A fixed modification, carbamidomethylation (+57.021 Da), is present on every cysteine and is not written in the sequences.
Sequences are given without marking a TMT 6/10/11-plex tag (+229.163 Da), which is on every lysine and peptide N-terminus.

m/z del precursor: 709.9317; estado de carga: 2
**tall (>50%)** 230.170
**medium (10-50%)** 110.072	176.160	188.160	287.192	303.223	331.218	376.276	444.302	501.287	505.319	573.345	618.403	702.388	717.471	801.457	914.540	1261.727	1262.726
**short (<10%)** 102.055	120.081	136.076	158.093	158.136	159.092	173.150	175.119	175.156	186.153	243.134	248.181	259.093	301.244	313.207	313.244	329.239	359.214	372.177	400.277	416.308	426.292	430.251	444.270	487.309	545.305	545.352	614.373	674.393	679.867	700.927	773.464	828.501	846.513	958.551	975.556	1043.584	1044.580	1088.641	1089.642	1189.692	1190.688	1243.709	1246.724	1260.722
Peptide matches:
1. TIEEVIEK (50%)
2. TLEEVLEK (50%)
Leucine and isoleucine cannot be told apart here.
Measured neutral mass: 1417.849 Da
Ion assignments (first sequence): {"y1": 376.276, "y2": 505.319, "y3": 618.403, "y4": 717.471, "y5": 846.513, "y6": 975.556, "y7": 1088.641, "b1": 331.218, "b2": 444.302, "b3": 573.345, "b4": 702.388, "b5": 801.457, "b6": 914.540, "b7": 1043.584, "y2-H2O": 487.309, "y5-H2O": 828.501, "b2-H2O": 426.292, "a1": 303.223, "a2": 416.308, "a3": 545.352, "a4": 674.393, "a5": 773.464, "precursor-H2O++": 700.927, "int. IE": 243.134, "int. EE": 259.093, "int. IEE": 372.177, "Imm-E": 102.055, "cleaved tag": 230.170, "b7 isotope": 1044.580, "y7 isotope": 1089.642}

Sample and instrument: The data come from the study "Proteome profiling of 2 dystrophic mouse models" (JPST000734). Organism: Mus musculus. Sample details: strain: C57BL/6 background; material: tibialis anterior muscle; health: mixed: healthy and Duchenne muscular dystrophy models; time: 16 weeks of age; multiplexed genotypes: wild type, mdx, mdx52 (3 mice each); fraction: IEF fraction 37. The peptides result from digestion with trypsin. The mass spectrometer used was Q Exactive, with HCD as the fragmentation method.